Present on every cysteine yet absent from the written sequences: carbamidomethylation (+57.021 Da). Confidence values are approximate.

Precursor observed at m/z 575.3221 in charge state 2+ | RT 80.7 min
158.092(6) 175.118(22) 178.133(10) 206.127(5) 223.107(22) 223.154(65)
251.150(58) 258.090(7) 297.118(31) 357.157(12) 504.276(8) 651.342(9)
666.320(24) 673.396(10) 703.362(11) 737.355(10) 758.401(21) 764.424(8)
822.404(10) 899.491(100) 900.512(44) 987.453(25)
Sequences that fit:
1. HLPEISQGLR (90%)
Modified residues: none
Chemical formula: C50H84N16O15
Precursor mass error: -0.5 ppm
Share of listed intensity explained: 50%
Bond coverage: 3 of 9
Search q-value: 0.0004
Observed mass: 1148.630 Da
Order not shown by the fragments: H1-L2, P3-E4, I5-L9
Peak identities:
  158.092 y1-17
  175.118 y1
  223.154 a2
  251.150 b2
  673.396 y6
  899.491 y8

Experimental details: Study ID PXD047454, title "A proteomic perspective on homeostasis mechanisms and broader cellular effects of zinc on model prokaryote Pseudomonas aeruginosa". Sample from Pseudomonas aeruginosa PAO1. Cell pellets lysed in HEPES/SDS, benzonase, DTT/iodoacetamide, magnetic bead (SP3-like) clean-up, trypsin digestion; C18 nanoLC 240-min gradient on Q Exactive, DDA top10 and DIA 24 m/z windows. Sample conditions: material: cells; medium: M9 minimal medium; time: 16 h (mid-log phase). Digest: trypsin. Data were collected on Q Exactive.